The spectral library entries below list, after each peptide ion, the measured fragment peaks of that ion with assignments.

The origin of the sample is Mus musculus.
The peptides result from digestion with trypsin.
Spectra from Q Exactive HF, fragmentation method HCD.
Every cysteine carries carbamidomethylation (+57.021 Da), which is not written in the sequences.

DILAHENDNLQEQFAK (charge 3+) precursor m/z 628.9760
110.0718	69	H immonium
115.0870	7	?
120.0811	34	F immonium
129.0662	7	?
129.1026	52	y1-H2O
130.0865	23	y1-NH3
136.0760	21	?
141.1026	10	?
142.1230	11	?
143.1183	9	?
145.0974	8	?
147.1129	25	y1
156.1023	8	?
169.0974	11	?
175.1193	25	?
181.1085	6	int(AH-CO)
183.1133	16	y3++
185.1654	25	?
186.1239	7	?
187.1446	13	?
197.1284	8	?
200.1398	13	y2-H2O
201.1237	100	a2
207.1245	12	?
209.1036	16	int(AH)
212.1034	12	?
213.1602	34	?
215.1391	8	?
218.1504	17	y2
229.1189	18	b2
230.1144	8	int(QE-CO)
235.1195	30	?
240.0982	10	int(QE-H2O)
240.1344	9	?
241.0821	10	?
242.1502	9	int(LQ)
252.1096	8	?
258.1087	11	int(QE)
258.1455	8	?
267.1088	7	int(HE)
301.1302	7	?
303.3143	6	?
311.1718	7	?
313.2324	6	?
318.1493	7	?
322.1874	23	int(LAH)
338.1462	7	int(AHE)
358.1435	10	?
365.2187	16	y3
369.1406	17	?
387.1672	8	?
493.2784	8	y4
496.1798	7	int(HEND)
601.2569	7	?
604.3100	7	y5-H2O
605.3094	7	?
622.3214	23	y5
681.3195	7	?
733.3515	8	y6-NH3
750.3784	18	y6
796.3466	15	?
863.4644	7	y7
908.4135	11	b8
1022.4546	12	b9
Match probability: 0.99